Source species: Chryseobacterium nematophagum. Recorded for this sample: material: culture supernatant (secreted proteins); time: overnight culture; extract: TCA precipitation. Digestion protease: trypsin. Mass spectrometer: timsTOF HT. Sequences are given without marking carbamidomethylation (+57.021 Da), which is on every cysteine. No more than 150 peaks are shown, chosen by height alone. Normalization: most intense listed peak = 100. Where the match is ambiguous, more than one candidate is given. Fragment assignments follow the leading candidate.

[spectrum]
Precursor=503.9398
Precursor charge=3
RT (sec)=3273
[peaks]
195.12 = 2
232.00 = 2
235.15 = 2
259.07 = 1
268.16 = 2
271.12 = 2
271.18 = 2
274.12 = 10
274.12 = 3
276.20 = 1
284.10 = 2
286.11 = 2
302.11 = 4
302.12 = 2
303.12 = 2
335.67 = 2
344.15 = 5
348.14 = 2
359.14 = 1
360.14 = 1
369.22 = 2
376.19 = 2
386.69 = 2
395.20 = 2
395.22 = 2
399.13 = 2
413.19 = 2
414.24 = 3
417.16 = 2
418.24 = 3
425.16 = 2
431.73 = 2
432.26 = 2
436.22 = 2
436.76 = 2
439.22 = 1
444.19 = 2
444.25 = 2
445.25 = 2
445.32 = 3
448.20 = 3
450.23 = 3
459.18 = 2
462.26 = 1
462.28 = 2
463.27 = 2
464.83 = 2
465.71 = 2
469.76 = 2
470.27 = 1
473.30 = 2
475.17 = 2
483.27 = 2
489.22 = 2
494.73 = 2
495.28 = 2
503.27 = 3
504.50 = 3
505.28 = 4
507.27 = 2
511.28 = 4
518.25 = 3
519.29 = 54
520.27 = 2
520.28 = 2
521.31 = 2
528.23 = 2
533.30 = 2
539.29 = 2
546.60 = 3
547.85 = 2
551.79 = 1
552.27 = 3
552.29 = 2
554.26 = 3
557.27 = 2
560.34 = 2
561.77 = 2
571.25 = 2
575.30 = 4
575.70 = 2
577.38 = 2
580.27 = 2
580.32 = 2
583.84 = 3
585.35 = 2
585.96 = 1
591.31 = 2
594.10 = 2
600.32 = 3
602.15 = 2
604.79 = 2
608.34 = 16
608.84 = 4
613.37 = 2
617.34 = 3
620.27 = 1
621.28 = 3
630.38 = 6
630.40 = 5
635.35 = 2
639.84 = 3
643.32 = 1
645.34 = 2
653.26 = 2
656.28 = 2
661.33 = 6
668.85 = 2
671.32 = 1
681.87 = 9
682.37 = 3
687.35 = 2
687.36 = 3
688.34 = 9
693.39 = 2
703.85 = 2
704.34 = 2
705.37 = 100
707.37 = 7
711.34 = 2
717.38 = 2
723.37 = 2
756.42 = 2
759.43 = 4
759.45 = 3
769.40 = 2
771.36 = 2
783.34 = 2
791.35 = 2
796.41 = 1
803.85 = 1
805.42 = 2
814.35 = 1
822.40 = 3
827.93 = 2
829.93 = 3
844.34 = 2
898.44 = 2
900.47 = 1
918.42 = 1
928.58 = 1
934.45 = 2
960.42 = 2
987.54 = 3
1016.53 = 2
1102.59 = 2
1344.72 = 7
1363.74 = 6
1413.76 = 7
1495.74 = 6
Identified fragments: {"436.76": "y8^2", "445.32": "y4", "551.79": "y10^2", "608.34": "y11^2", "608.84": "y11^2 isotope", "613.37": "y6-17", "620.27": "b5-18", "630.40": "y6", "681.87": "y12^2", "682.37": "y12^2 isotope", "759.43": "y7", "987.54": "y9", "1102.59": "y10", "1344.72": "y12-18"}
Peptide: FFLDDLENALGKK
Match probability: 90%
Modified residues: none | Formula: C70H108N16O21 | Calculated monoisotopic mass: 1508.7875 Da | Explained intensity: 12% | Bonds covered: 8 of 12 | Order not shown by the fragments: N8-A9, L10-K13